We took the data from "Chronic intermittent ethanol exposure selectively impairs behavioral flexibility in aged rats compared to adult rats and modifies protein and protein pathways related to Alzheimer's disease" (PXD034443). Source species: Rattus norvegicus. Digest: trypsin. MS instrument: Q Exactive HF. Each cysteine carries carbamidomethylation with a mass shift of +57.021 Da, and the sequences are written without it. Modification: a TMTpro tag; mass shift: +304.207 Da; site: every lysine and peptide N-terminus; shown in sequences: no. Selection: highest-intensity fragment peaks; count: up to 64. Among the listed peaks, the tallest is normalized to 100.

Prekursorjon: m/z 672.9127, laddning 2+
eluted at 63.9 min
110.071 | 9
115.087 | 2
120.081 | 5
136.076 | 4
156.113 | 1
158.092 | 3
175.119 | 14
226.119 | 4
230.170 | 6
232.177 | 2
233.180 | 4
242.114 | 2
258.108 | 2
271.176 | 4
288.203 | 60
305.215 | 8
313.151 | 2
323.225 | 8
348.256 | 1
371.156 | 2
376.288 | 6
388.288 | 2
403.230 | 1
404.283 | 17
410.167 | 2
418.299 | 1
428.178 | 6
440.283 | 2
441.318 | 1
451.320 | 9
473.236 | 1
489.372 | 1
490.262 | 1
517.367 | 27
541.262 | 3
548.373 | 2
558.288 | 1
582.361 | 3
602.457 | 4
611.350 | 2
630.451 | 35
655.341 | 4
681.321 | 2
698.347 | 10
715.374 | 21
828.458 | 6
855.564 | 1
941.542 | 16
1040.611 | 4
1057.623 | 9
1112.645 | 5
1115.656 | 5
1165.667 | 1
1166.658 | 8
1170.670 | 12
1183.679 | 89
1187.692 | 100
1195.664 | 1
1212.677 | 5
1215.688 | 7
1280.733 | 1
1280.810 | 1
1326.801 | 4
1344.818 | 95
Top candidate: VLIPQSDLR (0.99)
Modified residues: only the fixed ones; Protein match: Pre-mRNA-processing-splicing factor 8 (Prpf8, G3V6H2); Organism: Rattus norvegicus; Peptide ends: one end was not made by the enzyme; Residues whose order the peaks leave open: P4-Q5
Labelled peaks:
y(1)-NH3: 158.092
y(1): 175.119
y(2)-NH3: 271.176
y(2): 288.203
whole tag: 305.215
int. PQS: 313.151
a(1): 376.288
y(3): 403.230
b(1): 404.283
int. PQSD: 428.178
y(4)-NH3: 473.236
a(2): 489.372
y(4): 490.262
b(2): 517.367
int. PQSDL: 541.262
a(3): 602.457
b(3): 630.451
y(6)-NH3: 698.347
y(6): 715.374
y(7): 828.458
b(5): 855.564
y(8): 941.542
b(7): 1057.623
p: 1344.818